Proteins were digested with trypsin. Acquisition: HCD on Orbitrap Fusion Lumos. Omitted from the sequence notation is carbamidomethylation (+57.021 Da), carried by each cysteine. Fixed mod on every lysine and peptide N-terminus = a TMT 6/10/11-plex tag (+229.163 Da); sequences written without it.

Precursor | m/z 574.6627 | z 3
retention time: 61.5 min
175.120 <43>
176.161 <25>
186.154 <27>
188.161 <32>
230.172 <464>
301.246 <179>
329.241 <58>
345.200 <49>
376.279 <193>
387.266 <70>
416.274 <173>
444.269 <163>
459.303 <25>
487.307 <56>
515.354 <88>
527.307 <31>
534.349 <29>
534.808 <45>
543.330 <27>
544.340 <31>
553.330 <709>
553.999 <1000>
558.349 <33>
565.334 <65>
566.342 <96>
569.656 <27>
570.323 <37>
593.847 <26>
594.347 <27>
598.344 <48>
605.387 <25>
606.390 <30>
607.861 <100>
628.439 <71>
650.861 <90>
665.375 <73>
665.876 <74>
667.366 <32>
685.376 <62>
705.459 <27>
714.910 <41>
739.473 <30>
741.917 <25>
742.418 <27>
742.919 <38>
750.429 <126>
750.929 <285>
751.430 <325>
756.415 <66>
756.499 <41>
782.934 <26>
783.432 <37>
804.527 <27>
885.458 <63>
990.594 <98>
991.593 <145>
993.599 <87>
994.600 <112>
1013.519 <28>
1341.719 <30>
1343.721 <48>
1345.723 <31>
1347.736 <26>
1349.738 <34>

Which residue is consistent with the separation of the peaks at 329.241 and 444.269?
Between the peaks lies a gap of 115.028, matching aspartate (D), for which the residue mass is 115.027.

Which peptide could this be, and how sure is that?
VDM(ox)ASAEQIRK (confidence 0.99)

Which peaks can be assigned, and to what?
230.172,tag ion
301.246,a1
329.241,b1
376.279,y1
387.266,y4++
416.274,a2
444.269,b2
487.307,y6++
515.354,y2-NH3
527.307,b3-CH4SO
553.330,p-CH4SO+++
566.342,y8++
598.344,b4-CH4SO
628.439,y3-NH3
685.376,b5-CH4SO
756.415,b6-CH4SO
756.499,y4-NH3
885.458,b7-CH4SO
1013.519,b8-CH4SO

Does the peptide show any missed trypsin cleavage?
1 skipped, after R10.

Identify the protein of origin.
CheC, inhibitor of MCP methylation / FliN fusion protein (Dhaf_4142, B8FTQ8), residues 71 to 81.

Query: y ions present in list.
y1, y4, y6 and y8.

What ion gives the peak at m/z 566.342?
m/z 566.342 is labelled y8++, which refers to the last 8 residues (ASAEQIRK), charge 2+.